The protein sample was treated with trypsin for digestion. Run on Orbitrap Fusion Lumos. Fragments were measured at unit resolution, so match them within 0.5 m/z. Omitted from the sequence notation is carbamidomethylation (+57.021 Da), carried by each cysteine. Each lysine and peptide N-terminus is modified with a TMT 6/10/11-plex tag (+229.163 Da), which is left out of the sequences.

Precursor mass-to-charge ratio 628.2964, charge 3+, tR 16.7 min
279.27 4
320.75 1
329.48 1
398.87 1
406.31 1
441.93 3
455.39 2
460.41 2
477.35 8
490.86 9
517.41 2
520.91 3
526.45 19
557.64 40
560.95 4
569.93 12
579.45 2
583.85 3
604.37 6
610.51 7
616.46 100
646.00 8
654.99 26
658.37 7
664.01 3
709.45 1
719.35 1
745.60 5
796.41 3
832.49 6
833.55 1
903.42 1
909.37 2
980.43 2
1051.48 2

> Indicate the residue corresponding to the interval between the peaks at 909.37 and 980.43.
The residue mass of alanine (A) is 71.04, which matches the gap of 71.06.

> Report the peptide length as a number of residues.
17 residues in total.

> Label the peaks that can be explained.
y4+ at 460.41, y5+ +P at 557.64, y5++ at 279.27, y6+ +T at 658.37, y7+ +S at 745.60, y8+ +S at 832.49, y9+ +A at 903.42, b7+ at 909.37, b8+ +A at 980.43, b8++ at 490.86, b9+ +A at 1051.48, b9++ at 526.45, b10++ +S at 569.93, b3-H3PO4+ at 455.39, b8-H3PO4++ at 441.93, b9-H3PO4++ at 477.35, b10-H3PO4++ at 520.91, b10-H2O++ at 560.95, b11-H2O++ at 604.37, b12-H2O++ at 654.99, y8+ iso1 at 833.55

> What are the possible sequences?
VGS(+79.97)PSGDAASSTPPSTR, 95%; VGSPS(+79.97)GDAASSTPPSTR, 5%
Positional isomers that this scan does not fully resolve.

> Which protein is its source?
DNA-directed DNA/RNA polymerase mu (POLM, Q9NP87), residues 10 to 26.

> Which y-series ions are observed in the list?
y4, y5, y6, y7, y8 and y9.

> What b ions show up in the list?
b7, b8, b9 and b10.

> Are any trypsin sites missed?
Missed cleavages: none.